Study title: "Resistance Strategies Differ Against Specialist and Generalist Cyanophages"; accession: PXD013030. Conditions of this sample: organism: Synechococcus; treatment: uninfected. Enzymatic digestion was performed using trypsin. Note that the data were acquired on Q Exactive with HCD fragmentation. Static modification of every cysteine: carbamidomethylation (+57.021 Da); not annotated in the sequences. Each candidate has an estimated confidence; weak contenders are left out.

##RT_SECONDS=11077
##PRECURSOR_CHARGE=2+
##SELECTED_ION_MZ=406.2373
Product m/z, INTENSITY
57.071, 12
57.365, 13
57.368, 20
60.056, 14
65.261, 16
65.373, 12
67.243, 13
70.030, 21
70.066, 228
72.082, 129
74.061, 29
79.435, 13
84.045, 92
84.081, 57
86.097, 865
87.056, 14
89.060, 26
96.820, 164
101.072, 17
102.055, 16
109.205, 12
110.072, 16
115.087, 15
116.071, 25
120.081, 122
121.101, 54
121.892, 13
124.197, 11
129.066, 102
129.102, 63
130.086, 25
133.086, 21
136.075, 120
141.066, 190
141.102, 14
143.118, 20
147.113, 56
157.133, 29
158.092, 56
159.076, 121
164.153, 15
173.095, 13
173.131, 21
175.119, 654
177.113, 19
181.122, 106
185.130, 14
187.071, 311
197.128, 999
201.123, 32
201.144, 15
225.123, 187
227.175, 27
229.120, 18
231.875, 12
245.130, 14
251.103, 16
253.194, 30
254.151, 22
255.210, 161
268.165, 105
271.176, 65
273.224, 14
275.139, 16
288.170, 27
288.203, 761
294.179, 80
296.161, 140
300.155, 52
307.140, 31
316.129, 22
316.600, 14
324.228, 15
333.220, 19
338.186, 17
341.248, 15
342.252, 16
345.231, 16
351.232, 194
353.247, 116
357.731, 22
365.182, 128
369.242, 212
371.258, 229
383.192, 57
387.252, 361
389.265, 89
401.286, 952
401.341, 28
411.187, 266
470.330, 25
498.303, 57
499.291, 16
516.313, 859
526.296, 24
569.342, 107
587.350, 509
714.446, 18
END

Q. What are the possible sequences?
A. [Gln->pyro-Glu]-QLADLLR
Estimated probability: 0.99

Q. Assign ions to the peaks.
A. a2 197.128 | y3 401.286 | immonium L/I 86.097 | y4 516.313 | y2 288.203 | y1 175.119 | y5 587.350 | int(AD) 187.071 | b4 411.187 | b2 225.123 | b3 296.161 | int(AD-28) 159.076 | y5-18 569.342 | a3 268.165 | a1 84.045 | y5(2+) 294.179 | y2-17 271.176 | a4 383.192 | y4-18 498.303 | y1-17 158.092 | int(LAD) 300.155 | int(DL-28) 201.123 | int(LA-28) 157.133 | int(LL) 227.175 | int(DL) 229.120 | immonium Q 101.072 | y4-17 499.291 | int(LA) 185.130

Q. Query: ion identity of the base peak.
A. m/z 197.128 corresponds to a2, i.e. the first 2 residues (QL), charge 1+, minus CO.